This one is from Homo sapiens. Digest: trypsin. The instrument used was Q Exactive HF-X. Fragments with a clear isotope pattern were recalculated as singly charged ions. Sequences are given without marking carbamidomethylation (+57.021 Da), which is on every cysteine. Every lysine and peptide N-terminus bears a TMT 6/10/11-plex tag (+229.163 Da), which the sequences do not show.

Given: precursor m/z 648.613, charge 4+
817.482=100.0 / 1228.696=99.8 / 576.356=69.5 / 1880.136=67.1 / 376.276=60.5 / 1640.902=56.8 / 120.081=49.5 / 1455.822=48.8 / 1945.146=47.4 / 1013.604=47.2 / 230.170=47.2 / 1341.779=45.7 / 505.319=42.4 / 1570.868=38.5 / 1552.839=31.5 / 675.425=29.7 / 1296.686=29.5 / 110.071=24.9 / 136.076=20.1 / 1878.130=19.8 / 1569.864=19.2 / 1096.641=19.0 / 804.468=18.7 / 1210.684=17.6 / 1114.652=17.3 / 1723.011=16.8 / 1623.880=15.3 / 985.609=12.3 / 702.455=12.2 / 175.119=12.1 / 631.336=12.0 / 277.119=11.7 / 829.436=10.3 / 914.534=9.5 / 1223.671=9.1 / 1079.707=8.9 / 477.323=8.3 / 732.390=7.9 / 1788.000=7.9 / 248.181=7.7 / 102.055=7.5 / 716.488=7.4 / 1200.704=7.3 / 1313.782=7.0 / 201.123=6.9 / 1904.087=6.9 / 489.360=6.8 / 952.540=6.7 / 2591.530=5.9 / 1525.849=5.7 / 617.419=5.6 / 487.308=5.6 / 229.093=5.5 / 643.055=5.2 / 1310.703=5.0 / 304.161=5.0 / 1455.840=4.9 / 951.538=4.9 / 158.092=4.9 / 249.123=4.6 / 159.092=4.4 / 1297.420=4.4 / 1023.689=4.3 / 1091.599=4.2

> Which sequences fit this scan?
KDDPVTNLNNAFEVAEK 99%

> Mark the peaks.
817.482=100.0 b(3) / 1228.696=99.8 b(7) / 576.356=69.5 y(3) / 1880.136=67.1 none / 376.276=60.5 y(1) / 1640.902=56.8 b(11) / 120.081=49.5 immonium F / 1455.822=48.8 b(9) / 1945.146=47.4 none / 1013.604=47.2 b(5) / 230.170=47.2 cleaved tag / 1341.779=45.7 b(8) / 505.319=42.4 y(2) / 1570.868=38.5 none / 1552.839=31.5 b(10)-NH3 / 675.425=29.7 y(4) / 1296.686=29.5 none / 110.071=24.9 none / 136.076=20.1 none / 1878.130=19.8 none / 1569.864=19.2 b(10) / 1096.641=19.0 b(6)-H2O / 804.468=18.7 y(5) / 1210.684=17.6 b(7)-H2O / 1114.652=17.3 b(6) / 1723.011=16.8 none / 1623.880=15.3 b(11)-NH3 / 985.609=12.3 a(5) / 702.455=12.2 b(2) / 175.119=12.1 none / 631.336=12.0 none / 277.119=11.7 int. FE / 829.436=10.3 none / 914.534=9.5 b(4) / 1223.671=9.1 none / 1079.707=8.9 none / 477.323=8.3 none / 732.390=7.9 none / 1788.000=7.9 none / 248.181=7.7 none / 102.055=7.5 immonium E / 716.488=7.4 none / 1200.704=7.3 a(7) / 1313.782=7.0 a(8) / 201.123=6.9 int. VT / 1904.087=6.9 none / 489.360=6.8 none / 952.540=6.7 none / 2591.530=5.9 none / 1525.849=5.7 none / 617.419=5.6 none / 487.308=5.6 y(2)-H2O / 229.093=5.5 int. NN / 643.055=5.2 none / 1310.703=5.0 none / 304.161=5.0 none / 1455.840=4.9 none / 951.538=4.9 y(6) / 158.092=4.9 none / 249.123=4.6 int. FE-CO / 159.092=4.4 none / 1297.420=4.4 none / 1023.689=4.3 none / 1091.599=4.2 none

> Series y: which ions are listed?
y1, y2, y3, y4, y5 and y6.

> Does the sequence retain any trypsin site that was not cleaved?
missed=1; after K1.

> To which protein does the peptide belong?
Alpha-actinin-4 (ACTN4, O43707), residues 217 to 233.